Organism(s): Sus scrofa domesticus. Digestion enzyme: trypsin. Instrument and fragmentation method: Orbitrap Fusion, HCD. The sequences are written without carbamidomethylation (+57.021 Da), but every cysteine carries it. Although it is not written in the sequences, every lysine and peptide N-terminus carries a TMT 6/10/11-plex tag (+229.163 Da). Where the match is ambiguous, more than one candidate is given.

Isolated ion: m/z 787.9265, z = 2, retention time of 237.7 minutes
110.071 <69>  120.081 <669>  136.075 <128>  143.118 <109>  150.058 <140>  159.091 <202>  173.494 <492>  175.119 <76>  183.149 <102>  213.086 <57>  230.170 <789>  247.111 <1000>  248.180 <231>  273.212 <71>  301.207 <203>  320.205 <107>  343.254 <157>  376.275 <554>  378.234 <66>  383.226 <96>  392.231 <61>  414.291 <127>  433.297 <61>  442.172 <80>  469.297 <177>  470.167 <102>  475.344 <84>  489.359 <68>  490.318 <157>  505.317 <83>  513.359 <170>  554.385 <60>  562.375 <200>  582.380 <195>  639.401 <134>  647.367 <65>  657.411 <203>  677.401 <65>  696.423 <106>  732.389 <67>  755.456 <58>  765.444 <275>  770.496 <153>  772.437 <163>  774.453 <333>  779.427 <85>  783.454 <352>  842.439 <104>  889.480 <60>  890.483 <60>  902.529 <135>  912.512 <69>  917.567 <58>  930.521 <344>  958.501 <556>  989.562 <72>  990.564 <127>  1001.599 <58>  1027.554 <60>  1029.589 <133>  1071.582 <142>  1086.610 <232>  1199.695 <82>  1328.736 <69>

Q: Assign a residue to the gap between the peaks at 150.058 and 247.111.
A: The gap equals 97.053 and corresponds to proline (P), which has a residue mass of 97.053.

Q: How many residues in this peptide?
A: A total of 14 residues.

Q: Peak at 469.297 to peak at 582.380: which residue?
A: Measured gap 113.083 versus residue mass 113.084: a match to leucine or isoleucine (L/I).

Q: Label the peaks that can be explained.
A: y1 150.058 | y2 247.111 | b1 301.207 | b3 469.297 | b4 582.380 | b5 639.401 | b6 696.423 | b7 783.454 | b8 930.521 | b9 1029.589 | b10 1086.610 | b11 1199.695 | b12 1328.736 | b7-H2O 765.444 | b8-H2O 912.512 | a1 273.212 | a4 554.385 | a7 755.456 | a8 902.529 | a9 1001.599 | immonium F 120.081 | cleaved tag 230.170

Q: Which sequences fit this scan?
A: APALGGSFVGLEPM (99%)

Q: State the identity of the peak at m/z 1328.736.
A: m/z 1328.736, ion b12, the first 12 residues (APALGGSFVGLE), charge 1+.